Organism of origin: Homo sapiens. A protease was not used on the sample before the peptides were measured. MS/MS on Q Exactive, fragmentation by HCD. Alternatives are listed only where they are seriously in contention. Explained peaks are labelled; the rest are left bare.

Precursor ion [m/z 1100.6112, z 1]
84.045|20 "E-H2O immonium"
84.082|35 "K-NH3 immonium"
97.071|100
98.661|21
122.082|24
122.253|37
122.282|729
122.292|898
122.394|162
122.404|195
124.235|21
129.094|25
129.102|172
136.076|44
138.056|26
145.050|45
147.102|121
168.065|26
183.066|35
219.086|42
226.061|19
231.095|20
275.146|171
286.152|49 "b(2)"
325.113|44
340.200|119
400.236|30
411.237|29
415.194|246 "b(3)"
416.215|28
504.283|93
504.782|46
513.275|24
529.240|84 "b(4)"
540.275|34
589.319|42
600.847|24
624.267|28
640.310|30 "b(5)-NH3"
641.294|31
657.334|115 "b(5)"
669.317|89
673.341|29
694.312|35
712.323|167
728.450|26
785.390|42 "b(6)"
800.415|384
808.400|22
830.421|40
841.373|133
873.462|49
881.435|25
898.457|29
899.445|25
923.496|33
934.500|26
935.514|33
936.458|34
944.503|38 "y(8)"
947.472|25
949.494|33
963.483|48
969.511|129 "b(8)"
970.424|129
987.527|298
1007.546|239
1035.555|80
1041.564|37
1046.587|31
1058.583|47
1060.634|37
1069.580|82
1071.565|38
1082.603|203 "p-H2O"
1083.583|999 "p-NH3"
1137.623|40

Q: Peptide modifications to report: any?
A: Modifications to report: none.

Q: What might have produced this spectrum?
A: REENKQIAL, probability 99%

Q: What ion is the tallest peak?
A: For m/z 1083.583, the assignment is p-NH3: the whole peptide after loss of ammonia.

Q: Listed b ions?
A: b2, b3, b4, b5, b6 and b8.

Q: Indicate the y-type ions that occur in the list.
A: y8.

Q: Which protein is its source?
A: DNA topoisomerase 1 (TOP1, P11387), residues 708 to 716.